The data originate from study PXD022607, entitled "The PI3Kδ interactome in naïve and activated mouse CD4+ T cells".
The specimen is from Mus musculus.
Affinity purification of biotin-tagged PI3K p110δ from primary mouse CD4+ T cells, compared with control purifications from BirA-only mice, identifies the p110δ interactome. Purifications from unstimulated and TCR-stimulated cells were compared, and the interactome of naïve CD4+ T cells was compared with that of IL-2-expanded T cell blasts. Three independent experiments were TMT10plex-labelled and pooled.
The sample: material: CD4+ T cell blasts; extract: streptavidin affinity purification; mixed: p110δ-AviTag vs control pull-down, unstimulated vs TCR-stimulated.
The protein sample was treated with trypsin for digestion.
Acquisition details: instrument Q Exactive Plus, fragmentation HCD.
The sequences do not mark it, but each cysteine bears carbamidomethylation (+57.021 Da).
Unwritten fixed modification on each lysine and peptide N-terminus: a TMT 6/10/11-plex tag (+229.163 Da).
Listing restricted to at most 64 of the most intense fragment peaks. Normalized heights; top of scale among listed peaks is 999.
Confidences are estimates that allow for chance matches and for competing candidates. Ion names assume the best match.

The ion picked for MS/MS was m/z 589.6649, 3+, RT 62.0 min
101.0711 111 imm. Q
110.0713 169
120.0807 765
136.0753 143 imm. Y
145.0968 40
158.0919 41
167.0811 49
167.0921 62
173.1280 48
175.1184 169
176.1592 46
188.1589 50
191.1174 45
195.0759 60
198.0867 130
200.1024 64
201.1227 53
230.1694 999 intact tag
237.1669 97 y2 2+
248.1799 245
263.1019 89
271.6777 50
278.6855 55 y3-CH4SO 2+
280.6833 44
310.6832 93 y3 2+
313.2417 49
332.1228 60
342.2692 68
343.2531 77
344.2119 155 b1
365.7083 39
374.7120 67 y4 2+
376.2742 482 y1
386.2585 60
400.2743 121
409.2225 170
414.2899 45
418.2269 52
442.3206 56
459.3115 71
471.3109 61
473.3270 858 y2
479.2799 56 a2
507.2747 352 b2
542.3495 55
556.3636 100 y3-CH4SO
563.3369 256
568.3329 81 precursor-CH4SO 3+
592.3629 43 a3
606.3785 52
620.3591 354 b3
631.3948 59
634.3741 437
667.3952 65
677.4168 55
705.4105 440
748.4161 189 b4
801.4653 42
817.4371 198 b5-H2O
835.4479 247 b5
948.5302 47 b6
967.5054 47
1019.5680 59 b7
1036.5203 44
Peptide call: NYIQSLAQM(ox)PK
How sure: firm
Chemical formula: C73[13C]8H133N17[15N]2O22S | Calculated mass: 1765.9802 Da